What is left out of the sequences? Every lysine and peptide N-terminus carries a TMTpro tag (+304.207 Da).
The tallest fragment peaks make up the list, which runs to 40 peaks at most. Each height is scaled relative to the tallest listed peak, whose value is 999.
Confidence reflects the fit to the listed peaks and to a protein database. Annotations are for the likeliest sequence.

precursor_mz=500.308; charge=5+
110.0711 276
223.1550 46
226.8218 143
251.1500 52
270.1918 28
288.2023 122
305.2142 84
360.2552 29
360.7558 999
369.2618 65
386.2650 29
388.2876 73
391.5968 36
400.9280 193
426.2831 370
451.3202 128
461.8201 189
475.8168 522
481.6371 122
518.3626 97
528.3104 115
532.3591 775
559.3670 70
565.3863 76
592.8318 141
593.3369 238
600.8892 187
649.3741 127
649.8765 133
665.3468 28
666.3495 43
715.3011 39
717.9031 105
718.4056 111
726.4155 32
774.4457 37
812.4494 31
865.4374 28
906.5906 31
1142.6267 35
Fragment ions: 451.3202 = y1 +K | 360.7558 = y3²⁺ +IR | 528.3104 = y6²⁺ +YGD | 592.8318 = y7²⁺ +E | 649.3741 = y8²⁺ +L | 717.9031 = y9²⁺ +H | 774.4457 = y10²⁺ +L | 369.2618 = b1²⁺ +K | 426.2831 = b2²⁺ +N | 475.8168 = b3²⁺ +V | 532.3591 = b4²⁺ +L | 600.8892 = b5²⁺ +H | 400.9280 = b5³⁺ | 481.6371 = b7³⁺ +LE | 593.3369 = b10³⁺ +YGD | 223.1550 = int LH-CO | 251.1500 = int LH | 270.1918 = int IR | 110.0711 = imm(H) | 305.2142 = tag ion | 649.8765 = y8²⁺ 13C | 718.4056 = y9²⁺ 13C
Proposed peptides:
1) KNVLHLEYGDIRK (firm, 99%)
Modifications: only the fixed ones; Calculated monoisotopic mass: 2496.4998 Da; From protein: UDP-N-acetylenolpyruvoylglucosamine reductase (murB, P61433); Location: 188-200; Organism: Bdellovibrio bacteriovorus; Order taken from the database: Y8-D10, I11-R12

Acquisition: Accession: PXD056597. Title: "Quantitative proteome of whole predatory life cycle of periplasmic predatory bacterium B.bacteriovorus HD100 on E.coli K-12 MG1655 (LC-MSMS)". The specimen is from Bdellovibrio bacteriovorus HD100. The sample: strain: HD100 and K-12 MG1655; material: cell pellet; genotype: wild type; medium: Ca/HEPES buffer. The digest was prepared with trypsin. Acquired on Orbitrap Fusion Lumos.